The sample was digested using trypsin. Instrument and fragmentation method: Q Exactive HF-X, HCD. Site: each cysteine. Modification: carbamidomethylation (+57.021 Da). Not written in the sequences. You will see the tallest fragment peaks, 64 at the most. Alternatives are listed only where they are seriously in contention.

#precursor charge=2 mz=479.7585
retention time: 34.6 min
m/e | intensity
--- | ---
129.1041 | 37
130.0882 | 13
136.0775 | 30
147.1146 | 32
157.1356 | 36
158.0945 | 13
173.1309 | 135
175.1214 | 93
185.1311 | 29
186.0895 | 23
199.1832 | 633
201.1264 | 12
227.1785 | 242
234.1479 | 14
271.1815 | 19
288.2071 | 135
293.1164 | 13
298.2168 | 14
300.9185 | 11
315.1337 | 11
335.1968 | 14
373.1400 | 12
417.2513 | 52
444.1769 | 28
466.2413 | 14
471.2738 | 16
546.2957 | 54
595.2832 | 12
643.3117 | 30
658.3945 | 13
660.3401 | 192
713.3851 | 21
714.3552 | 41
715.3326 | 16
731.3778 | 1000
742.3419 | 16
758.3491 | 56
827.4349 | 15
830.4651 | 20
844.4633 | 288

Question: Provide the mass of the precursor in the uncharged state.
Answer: First m/z − 1.00728, then × 2: 957.502 Da.

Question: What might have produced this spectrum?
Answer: NGEEQLLR
Confidence in the match: confident, 98%
Next best: -

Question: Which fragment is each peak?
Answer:
y1+: 175.1214
y2+: 288.2071
y5+: 658.3945
y7+: 844.4633
y1-NH3+: 158.0945
y2-NH3+: 271.1815
y7-NH3+: 827.4349

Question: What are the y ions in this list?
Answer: y1, y2, y5 and y7.